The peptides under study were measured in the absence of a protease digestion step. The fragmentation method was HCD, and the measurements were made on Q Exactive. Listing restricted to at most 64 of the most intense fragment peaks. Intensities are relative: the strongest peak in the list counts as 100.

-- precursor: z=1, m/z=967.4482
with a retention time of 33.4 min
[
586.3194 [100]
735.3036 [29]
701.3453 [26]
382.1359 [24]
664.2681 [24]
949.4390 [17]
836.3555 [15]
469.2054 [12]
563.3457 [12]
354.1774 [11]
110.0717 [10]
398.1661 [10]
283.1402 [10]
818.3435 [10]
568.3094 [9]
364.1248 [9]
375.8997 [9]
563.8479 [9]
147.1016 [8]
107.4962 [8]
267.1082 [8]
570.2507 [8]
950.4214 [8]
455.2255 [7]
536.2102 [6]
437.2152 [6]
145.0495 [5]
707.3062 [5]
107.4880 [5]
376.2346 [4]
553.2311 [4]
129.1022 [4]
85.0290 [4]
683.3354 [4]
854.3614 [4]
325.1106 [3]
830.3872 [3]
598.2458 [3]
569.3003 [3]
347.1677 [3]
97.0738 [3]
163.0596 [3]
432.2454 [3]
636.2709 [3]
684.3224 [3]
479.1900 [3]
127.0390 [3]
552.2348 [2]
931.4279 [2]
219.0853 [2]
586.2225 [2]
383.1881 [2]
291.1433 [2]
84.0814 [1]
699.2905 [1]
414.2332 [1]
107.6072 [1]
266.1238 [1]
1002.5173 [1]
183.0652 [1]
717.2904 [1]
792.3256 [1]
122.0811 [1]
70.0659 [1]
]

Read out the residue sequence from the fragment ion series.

Precursor: m/z 967.4482; charge: 1+; neutral mass: 966.441 Da.

y ions read from the C-terminal end; the starting point is water plus a proton (19.018):
y(n) 432.2454: +413.2276 = residues left unassigned
y(n) 586.3194: +154.0740 = a gap, perhaps G + P
y(n) 701.3453: +115.0259 = D
y(n) 830.3872: +129.0419 = E
From: last y ion; to: whole peptide (MH+); difference: 137.06 = H

The b series goes from the N-terminus, and its starting value is a proton (1.007):
b2 267.1082: +266.1009 = a gap, perhaps E + H
b3 382.1359: +115.0277 = D
b4 479.1900: +97.0541 = P
b5 536.2102: +57.0202 = G
b6 664.2681: +128.0579 = Q
b7 735.3036: +71.0355 = A
b8 836.3555: +101.0519 = T
Gap from the last b ion to MH+ - H2O: 113.08 = L/I

Calculated mass 966.441 Da; matched peptide HEDPGQATL. Caveat: nothing in these steps tells L from I.

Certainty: 0.99
Fragment assignments: 70.0659 (P immonium), 110.0717 (H immonium), 267.1082 (b2), 283.1402 (PGQ internal), 354.1774 (PGQA internal), 382.1359 (b3), 398.1661 (DPGQ internal), 414.2332 (y4-H2O), 432.2454 (y4), 455.2255 (PGQAT internal), 479.1900 (b4), 536.2102 (b5), 568.3094 (y6-H2O), 586.3194 (y6), 636.2709 (a6), 664.2681 (b6), 683.3354 (y7-H2O), 684.3224 (y7-NH3), 701.3453 (y7), 707.3062 (a7), 717.2904 (b7-H2O), 735.3036 (b7), 818.3435 (b8-H2O), 830.3872 (y8), 836.3555 (b8), 949.4390 (parent-H2O), 950.4214 (parent-NH3)